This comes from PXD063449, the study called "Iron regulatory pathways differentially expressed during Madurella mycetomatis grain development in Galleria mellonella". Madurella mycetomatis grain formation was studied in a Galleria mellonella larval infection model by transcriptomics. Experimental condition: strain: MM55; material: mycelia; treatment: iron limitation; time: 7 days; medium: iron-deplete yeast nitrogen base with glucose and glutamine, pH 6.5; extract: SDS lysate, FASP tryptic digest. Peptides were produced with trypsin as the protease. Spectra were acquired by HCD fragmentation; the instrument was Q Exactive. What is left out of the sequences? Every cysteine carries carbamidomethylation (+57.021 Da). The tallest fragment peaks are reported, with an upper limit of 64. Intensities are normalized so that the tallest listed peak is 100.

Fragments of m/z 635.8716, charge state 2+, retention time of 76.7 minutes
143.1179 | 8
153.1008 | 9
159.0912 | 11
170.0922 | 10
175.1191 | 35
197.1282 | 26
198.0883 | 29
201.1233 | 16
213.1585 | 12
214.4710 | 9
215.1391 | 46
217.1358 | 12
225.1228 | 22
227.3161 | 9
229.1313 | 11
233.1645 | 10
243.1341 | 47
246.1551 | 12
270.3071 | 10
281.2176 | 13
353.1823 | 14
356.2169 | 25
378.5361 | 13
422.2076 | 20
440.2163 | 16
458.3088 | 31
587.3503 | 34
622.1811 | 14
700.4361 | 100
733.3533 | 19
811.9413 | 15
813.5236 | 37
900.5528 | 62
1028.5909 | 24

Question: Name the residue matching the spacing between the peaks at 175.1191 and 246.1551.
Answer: The gap comes to 71.0360. The residue that fits is alanine (A), residue mass 71.0371.

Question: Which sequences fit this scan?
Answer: ELQSILELVAR, probability 99%

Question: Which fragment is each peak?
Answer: [(175.12, "y1"), (201.12, "internal SI"), (213.16, "internal LV"), (215.14, "a2"), (225.12, "b2-H2O"), (229.13, "y2-NH3"), (243.13, "b2"), (246.16, "y2"), (353.18, "b3-H2O"), (356.22, "internal ILE"), (440.22, "b4-H2O"), (458.31, "y4"), (587.35, "y5"), (700.44, "y6"), (813.52, "y7"), (900.55, "y8")]

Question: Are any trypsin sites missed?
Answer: Missed sites: 0.

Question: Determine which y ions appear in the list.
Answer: y1, y2, y4, y5, y6, y7 and y8.

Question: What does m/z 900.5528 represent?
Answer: The ion y8 gives the peak at m/z 900.5528; it corresponds to the last 8 residues (SILELVAR), charge 1+.

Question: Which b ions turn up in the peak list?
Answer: b2.